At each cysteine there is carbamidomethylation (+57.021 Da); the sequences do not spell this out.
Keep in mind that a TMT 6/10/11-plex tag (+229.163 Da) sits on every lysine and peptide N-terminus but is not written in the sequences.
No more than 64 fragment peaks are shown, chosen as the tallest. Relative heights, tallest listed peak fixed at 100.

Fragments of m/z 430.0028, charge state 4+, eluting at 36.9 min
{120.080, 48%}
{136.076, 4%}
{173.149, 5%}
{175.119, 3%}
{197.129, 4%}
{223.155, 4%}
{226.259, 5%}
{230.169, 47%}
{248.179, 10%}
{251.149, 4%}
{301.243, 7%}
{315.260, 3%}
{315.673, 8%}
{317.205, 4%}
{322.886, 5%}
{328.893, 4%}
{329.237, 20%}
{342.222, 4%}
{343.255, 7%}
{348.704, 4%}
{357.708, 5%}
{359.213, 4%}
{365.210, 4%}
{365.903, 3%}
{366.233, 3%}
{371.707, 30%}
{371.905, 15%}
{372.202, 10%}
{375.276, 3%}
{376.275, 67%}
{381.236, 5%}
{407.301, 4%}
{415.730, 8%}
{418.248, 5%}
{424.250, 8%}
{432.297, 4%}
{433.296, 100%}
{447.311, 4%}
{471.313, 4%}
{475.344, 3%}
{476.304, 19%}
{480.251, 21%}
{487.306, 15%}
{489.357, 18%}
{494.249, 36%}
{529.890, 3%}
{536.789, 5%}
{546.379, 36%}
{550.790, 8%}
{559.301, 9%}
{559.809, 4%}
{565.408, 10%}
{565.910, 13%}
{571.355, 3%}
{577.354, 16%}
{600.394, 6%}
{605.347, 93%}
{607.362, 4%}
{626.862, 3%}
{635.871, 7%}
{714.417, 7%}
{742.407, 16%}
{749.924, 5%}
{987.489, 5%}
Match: ERDVEELQLK, 0.99
Modifications: only the fixed ones | Monoisotopic mass: 1715.9823 Da | Mass error: -0.1 ppm | Backbone bonds with an ion: 7 of 9 | Species: Homo sapiens
Assigned peaks: 230.169 = intact tag, 315.673 = b3^2, 359.213 = b1, 365.210 = b4^2, 376.275 = y1, 489.357 = y2, 494.249 = b6^2, 550.790 = b7^2, 600.394 = y3-NH3, 987.489 = b6

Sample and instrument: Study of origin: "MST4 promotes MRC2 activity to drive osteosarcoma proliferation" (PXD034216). Species of origin: Homo sapiens. Recorded for this sample: strain: SaOS-2; material: osteosarcoma cells; tmt mix: MST4 overexpression and empty vector control, three replicates each. Digest: trypsin. The peptide ions were fragmented by HCD; the mass spectrometer was Orbitrap Fusion.